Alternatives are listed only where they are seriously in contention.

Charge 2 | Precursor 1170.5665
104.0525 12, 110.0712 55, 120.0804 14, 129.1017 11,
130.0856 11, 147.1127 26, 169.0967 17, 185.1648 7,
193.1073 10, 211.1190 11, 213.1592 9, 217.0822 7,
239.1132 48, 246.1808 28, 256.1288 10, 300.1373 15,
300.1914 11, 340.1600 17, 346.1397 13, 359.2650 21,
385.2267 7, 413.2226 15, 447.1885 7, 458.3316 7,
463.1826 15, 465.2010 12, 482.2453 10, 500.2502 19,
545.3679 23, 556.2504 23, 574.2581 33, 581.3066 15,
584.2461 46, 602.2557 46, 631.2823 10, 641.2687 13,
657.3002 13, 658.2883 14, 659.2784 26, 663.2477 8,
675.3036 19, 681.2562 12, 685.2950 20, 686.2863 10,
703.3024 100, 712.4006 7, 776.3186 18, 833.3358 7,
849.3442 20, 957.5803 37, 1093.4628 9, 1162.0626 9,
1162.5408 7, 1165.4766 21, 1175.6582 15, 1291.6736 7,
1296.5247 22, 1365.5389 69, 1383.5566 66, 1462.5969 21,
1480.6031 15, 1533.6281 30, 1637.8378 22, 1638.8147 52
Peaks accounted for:
mz,ion
147.1127,y1
246.1808,y2
359.2650,y3
458.3316,y4
545.3679,y5
957.5803,y9
1175.6582,y11
1637.8378,y15
217.0822,b2
465.2010,b4
602.2557,b5
703.3024,b6
1165.4766,b10
1296.5247,b11
1383.5566,b12
1480.6031,b13
776.3186,b14^2
129.1017,y1-H2O
130.0856,y1-NH3
346.1397,b3-H2O
447.1885,b4-H2O
584.2461,b5-H2O
685.2950,b6-H2O
1365.5389,b12-H2O
1462.5969,b13-H2O
1533.6281,b14-H2O
574.2581,a5
1162.0626,prec-NH3^2
169.0967,PA internal
185.1648,VL-CO internal
211.1190,TH-CO internal
213.1592,VL internal
239.1132,TH internal
256.1288,SPA internal
300.1373,PAM internal
300.1914,LSV internal
340.1600,THT internal
413.2226,PAML internal
463.1826,PSYD internal
500.2502,PAMLS internal
681.2562,PSYDMS internal
104.0525,Imm-M
110.0712,Imm-H
120.0804,Imm-F
Sequences that fit:
1. DTFTHTPSYDMSPAMLSVLVK, 99%
PTMs: none
Theoretical neutral mass: 2339.1178 Da
Precursor error: +0.3 ppm
Share of listed intensity explained: 78%
Cleavages seen: 14 of 20
Measured neutral mass: 2339.118 Da

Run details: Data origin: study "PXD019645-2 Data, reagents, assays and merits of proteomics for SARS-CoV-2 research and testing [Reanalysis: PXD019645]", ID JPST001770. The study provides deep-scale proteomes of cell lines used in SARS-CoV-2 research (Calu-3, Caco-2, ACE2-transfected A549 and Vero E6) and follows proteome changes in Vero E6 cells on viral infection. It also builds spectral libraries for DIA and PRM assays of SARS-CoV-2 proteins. Digestion protease: trypsin. For these measurements the instrument was Orbitrap Fusion Lumos.